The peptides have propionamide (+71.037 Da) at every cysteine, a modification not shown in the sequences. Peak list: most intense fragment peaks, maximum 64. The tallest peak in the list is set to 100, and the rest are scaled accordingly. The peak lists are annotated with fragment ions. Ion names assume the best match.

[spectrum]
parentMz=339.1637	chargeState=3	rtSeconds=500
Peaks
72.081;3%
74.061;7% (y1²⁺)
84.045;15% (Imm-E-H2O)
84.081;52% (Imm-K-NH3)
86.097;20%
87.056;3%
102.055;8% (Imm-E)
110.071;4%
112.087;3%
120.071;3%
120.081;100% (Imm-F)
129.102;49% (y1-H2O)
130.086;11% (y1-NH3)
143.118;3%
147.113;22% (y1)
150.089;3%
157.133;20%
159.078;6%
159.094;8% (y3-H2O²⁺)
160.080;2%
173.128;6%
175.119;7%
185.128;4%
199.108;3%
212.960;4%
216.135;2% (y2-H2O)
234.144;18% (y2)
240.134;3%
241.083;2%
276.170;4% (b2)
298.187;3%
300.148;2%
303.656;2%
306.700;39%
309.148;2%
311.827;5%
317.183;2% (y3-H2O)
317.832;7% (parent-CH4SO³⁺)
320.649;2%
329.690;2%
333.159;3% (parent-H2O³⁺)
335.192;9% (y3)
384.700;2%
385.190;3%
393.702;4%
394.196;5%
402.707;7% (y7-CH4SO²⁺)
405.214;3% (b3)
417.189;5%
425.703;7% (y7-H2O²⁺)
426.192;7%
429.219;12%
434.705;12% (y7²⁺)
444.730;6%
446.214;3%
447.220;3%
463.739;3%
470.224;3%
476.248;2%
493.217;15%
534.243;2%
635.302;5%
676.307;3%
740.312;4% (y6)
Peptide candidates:
#1 FKEEM(+15.99)TSK (prob. 99%)
Modified residues: oxidation on M5 | Molecular formula: C43H70N10O16S | Bonds covered: 6 of 7 | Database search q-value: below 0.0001 | Precursor neutral mass: 1014.469 Da | Stretches of unproven order: E4-M5

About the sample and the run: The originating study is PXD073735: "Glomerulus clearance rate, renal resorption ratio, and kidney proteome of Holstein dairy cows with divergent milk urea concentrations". Source species: Bos taurus. Conditions of this sample: strain: German Holstein; material: kidney cortex and medulla; medium: total mixed ration, 15% crude protein. The sample was digested using trypsin. Data were collected on Q Exactive HF.